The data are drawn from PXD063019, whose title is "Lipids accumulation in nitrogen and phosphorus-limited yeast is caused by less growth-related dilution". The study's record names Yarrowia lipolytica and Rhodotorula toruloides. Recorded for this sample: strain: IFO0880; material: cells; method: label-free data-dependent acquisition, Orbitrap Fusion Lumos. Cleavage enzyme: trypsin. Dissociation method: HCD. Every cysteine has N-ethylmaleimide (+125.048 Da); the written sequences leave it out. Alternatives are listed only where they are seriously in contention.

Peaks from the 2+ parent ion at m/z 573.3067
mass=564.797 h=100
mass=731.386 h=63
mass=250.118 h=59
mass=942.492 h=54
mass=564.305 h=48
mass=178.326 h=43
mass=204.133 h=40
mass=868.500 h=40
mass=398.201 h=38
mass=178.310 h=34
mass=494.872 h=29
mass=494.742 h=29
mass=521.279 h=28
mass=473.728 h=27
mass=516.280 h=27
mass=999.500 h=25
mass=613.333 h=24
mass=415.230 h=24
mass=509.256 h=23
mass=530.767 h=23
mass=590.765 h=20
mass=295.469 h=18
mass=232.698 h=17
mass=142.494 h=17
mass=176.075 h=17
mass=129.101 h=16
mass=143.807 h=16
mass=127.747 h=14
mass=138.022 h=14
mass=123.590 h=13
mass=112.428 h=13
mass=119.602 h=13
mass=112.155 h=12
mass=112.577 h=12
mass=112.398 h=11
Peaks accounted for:
y(2) +GK: 204.133
y(4) +PN: 415.230
y(5) +T: 516.280
y(6) +P: 613.333
y(8) +VR: 868.500
b(6): 731.386
b(8) +PN: 942.492
b(9) +G: 999.500
y(1)-H2O: 129.101
y(4)-NH3: 398.201
a(2): 250.118
p-H2O^2: 564.305
p-NH3^2: 564.797
Candidate peptides:
1) NYVRPTPNGK (confidence 0.99)
PTMs: none
Matched intensity: 56%
Order not shown by the fragments: N1-Y2, V3-R4, P7-N8